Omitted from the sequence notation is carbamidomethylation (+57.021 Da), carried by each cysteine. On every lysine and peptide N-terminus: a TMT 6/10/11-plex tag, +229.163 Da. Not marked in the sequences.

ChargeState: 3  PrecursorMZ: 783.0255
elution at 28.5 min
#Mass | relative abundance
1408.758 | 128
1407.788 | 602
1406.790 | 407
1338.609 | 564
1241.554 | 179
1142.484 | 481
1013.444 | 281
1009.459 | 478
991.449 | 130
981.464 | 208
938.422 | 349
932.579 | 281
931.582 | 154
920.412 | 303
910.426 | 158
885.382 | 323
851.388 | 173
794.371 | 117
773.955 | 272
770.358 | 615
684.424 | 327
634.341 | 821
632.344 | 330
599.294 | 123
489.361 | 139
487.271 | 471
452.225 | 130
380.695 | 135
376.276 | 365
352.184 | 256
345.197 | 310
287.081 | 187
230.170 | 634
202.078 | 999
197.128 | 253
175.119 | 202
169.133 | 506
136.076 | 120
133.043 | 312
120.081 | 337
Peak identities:
mz,ion
175.119,y1 +R
452.225,y3 +YN
599.294,y4 +F
770.358,y6 +GN
885.382,y7 +N[Deamidated]
1013.444,y8 +Q
1142.484,y9 +E
1241.554,y10 +V
1338.609,y11 +P
345.197,b1 +N[Deamidated]
487.271,b3 +AA
634.341,b4 +F
794.371,b5 +C
851.388,b6 +G
938.422,b7 +S
1009.459,b8 +A
920.412,b7-H2O
991.449,b8-H2O
910.426,a7
981.464,a8
169.133,internal-PV-CO
197.128,internal-PV
120.081,imm. F
133.043,imm. C(cam)
136.076,imm. Y
230.170,whole tag
Rank 1: N[Deamidated]AAFCGSAPVEQN[Deamidated]GNFYNR (98%)
Calculated monoisotopic mass: 2346.0538 Da; Error: +0.4 ppm; Explained intensity: 65%; Backbone bonds with an ion: 15 of 18; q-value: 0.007; Order taken from the database: G14-N15, Y17-N18

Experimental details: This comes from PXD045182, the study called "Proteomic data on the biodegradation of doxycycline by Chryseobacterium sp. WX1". Organism of origin: Chryseobacterium sp. P567. Experimental condition: strain: WX1; material: cells; time: 24 h; medium: doxycycline degradation medium. Digestion protease: trypsin. The measurements used Orbitrap Exploris 480 as the mass spectrometer and HCD for fragmentation.